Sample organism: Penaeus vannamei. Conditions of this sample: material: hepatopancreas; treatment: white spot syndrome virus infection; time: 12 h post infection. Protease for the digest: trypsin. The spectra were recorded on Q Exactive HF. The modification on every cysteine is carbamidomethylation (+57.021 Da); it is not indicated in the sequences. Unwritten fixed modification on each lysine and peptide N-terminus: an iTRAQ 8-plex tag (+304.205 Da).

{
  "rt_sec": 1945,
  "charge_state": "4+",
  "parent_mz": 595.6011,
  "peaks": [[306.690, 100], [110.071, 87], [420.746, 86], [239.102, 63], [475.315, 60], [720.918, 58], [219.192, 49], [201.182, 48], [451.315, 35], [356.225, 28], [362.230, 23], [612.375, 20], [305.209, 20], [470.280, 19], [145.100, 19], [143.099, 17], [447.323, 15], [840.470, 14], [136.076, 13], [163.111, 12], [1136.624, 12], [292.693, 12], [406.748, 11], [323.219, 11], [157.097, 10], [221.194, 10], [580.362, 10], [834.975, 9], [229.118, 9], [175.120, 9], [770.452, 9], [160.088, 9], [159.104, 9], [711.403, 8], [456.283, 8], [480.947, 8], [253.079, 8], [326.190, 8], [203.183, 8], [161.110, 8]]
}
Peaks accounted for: 451.315 y1, 580.362 y2, 711.403 y3, 720.918 y7^2, 480.947 y7^3, 770.452 y8^2, 834.975 y9^2, 362.230 b1, 475.315 b2, 612.375 b3, 306.690 b3^2, 356.225 b4^2, 420.746 b5^2, 470.280 b6^2, 447.323 a2, 229.118 VE internal, 110.071 immonium H, 305.209 intact tag
Suggested sequence: GIHVEVPAKEMEK (0.99)
PTMs: only the fixed ones; Elemental formula: C85[13C]21H179N26[15N]3O29S; Calculated mass: 2378.3760 Da; Error: -0.3 ppm; Matched intensity: 62%; Cleavages seen: 9 of 12; From protein: Electron transfer flavoprotein subunit beta (C7M84_007743, A0A3R7R0B0); Taxon: Penaeus vannamei; Observed mass: 2378.375 Da; Order not shown by the fragments: P7-E10